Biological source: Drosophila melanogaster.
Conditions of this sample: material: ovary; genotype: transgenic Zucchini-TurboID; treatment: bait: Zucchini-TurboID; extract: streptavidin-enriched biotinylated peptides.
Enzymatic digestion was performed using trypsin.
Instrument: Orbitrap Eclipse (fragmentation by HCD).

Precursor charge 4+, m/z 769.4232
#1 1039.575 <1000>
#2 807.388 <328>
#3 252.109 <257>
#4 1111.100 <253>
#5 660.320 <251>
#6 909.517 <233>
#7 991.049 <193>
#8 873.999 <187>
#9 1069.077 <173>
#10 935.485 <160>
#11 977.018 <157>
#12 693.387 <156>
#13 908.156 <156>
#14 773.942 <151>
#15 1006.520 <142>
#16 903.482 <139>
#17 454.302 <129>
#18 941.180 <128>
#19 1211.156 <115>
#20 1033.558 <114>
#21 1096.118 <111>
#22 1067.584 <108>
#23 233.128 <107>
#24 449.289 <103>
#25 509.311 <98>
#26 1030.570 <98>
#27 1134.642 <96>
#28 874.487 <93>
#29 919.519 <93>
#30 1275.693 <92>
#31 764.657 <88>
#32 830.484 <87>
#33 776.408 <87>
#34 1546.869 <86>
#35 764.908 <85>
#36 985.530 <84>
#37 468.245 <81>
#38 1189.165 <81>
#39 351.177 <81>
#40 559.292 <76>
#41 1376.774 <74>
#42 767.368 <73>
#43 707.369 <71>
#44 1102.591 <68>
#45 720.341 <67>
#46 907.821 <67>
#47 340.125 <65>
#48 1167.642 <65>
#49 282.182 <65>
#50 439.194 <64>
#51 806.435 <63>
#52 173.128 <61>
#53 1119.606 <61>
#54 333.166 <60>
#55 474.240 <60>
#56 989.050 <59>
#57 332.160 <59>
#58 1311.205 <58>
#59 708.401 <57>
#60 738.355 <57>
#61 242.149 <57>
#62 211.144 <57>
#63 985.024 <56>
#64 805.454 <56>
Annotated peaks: internal PYA 332.160, b3-H2O 340.125, b4-H2O 439.194, y19+++ 693.387, y6 707.369, b7-H2O 767.368, y14++ 773.942, y7 806.435, y15++ 830.484, y16++ 873.999, y17++ 909.517, y8 919.519, y18++ 991.049, y19++ 1039.575, y20++ 1096.118, y10 1134.642, y22++ 1189.165, y12 1376.774, y14 1546.869
Call: ENNVQISVLPYASIGIEISKIVSTRESK 90%
Error: -0.7 ppm
Intensity explained: 38%
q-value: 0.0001
Protein: Xaa-Pro aminopeptidase ApepP (ApepP, Q9VJG0)
Residues: 253-280
Organism: Drosophila melanogaster
Precursor neutral mass: 3073.664 Da